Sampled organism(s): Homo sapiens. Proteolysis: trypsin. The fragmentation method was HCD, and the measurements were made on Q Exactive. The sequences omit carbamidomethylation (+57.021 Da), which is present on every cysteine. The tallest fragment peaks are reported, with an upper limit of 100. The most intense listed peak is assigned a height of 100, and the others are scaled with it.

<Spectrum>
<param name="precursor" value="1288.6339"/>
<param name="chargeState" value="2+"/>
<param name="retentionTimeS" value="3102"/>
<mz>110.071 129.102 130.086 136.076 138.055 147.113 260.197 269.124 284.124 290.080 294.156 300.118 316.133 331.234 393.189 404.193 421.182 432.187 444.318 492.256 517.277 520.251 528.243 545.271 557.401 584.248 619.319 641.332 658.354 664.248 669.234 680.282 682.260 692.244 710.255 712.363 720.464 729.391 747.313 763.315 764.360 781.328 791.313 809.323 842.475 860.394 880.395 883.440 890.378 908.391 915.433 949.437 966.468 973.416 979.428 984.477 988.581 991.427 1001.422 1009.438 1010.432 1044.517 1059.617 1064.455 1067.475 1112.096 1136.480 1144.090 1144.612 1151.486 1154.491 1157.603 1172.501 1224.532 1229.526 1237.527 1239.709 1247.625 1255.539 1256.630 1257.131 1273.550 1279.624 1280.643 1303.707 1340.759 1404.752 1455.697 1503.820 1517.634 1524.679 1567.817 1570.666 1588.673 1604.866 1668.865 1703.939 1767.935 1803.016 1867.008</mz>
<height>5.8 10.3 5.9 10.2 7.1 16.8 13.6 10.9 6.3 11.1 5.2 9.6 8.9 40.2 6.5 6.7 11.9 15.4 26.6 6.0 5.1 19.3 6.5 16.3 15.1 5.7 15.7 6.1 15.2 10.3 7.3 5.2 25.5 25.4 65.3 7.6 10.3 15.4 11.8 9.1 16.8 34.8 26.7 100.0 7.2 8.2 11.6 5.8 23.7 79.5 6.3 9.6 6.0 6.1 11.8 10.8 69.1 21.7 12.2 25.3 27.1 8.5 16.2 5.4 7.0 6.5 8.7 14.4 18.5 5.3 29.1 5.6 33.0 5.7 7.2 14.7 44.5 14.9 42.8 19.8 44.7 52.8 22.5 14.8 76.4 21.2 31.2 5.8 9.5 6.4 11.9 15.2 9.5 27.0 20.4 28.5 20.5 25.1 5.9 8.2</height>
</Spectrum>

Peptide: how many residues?
Residue count: 23.

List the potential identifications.
ECPEGHVVTYTPM(ox)APGNYLIAIK
P(correct): 0.99

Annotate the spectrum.
147.113 = y1; 260.197 = y2; 331.234 = y3; 444.318 = y4; 557.401 = y5; 720.464 = y6; 988.581 = y9; 1059.617 = y10; 1303.707 = y12; 1404.752 = y13; 1567.817 = y14; 1668.865 = y15; 1767.935 = y16; 1867.008 = y17; 1144.090 = y21 2+; 290.080 = b2; 710.255 = b6; 809.323 = b7; 908.391 = b8; 1009.438 = b9; 1172.501 = b10; 1273.550 = b11; 1517.634 = b13; 1588.673 = b14; 1010.432 = b18 2+; 129.102 = y1-H2O; 130.086 = y1-NH3; 1239.709 = y12-CH4SO; 1340.759 = y13-CH4SO; 1503.820 = y14-CH4SO; 1604.866 = y15-CH4SO; 1703.939 = y16-CH4SO; 1112.096 = y21-CH4SO 2+; 692.244 = b6-H2O; 791.313 = b7-H2O; 890.378 = b8-H2O; 991.427 = b9-H2O; 1154.491 = b10-H2O; 1255.539 = b11-H2O; 1524.679 = b14-CH4SO; 1570.666 = b14-H2O; 1001.422 = b18-H2O 2+; 682.260 = a6; 781.328 = a7; 880.395 = a8; 1256.630 = precursor-CH4SO 2+; 1279.624 = precursor-H2O 2+; 269.124 = int. PGN; 284.124 = int. PEG; 294.156 = int. GHV; 316.133 = int. PM(ox)A; 421.182 = int. PEGH; 432.187 = int. PGNY; 520.251 = int. PEGHV; 545.271 = int. PGNYL; 584.248 = int. PM(ox)APGN; 619.319 = int. PEGHVV; 658.354 = int. PGNYLI; 110.071 = imm. H; 136.076 = imm. Y; 1257.131 = precursor-CH4SO 2+ 13C

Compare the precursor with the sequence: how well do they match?
Computed m/z 1288.6298, giving +3.2 ppm error.

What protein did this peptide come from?
Filamin-C (FLNC, Q14315), residues 2554 to 2576.

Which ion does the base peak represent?
The identity of the m/z 809.323 peak is b7: the first 7 residues (ECPEGHV), charge 1+.

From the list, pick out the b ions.
b2, b6, b7, b8, b9, b10, b11, b13, b14 and b18.